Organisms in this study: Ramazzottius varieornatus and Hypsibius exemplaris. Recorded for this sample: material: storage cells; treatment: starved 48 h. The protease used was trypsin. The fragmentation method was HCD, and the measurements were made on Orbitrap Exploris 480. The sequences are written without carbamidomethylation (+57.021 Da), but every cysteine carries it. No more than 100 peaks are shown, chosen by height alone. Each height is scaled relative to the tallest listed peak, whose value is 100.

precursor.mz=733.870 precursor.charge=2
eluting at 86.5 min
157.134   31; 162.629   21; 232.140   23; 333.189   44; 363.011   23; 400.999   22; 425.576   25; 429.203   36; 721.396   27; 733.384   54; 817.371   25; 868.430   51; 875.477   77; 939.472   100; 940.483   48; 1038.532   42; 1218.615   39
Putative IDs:
- IADEVAM[+15.9949]QFLTGR: 99%
PTMs: oxidation on M7
Explained intensity: 75%
Bonds covered: 6 of 12
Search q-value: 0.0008
From protein: Eukaryotic translation initiation factor 3 subunit G (RvY_15000-1, A0A1D1W0E6)
Protein positions: 90-102
Taxon: Ramazzottius varieornatus
Residues the ladder does not order: I1-E4, Q8-L10, G12-R13
Matched peaks:
| m/z | ion |
|---|---|
| 157.13 | a_2+ |
| 232.14 | y_2+ |
| 333.19 | y_3+ |
| 429.20 | b_4+ |
| 721.40 | y_6+ |
| 868.43 | y_7+ |
| 875.48 | y_8-CH4SO+ |
| 939.47 | y_8+ |
| 940.48 | y_8+ iso1 |
| 1038.53 | y_9+ |
| 1218.62 | y_11-CH4SO+ |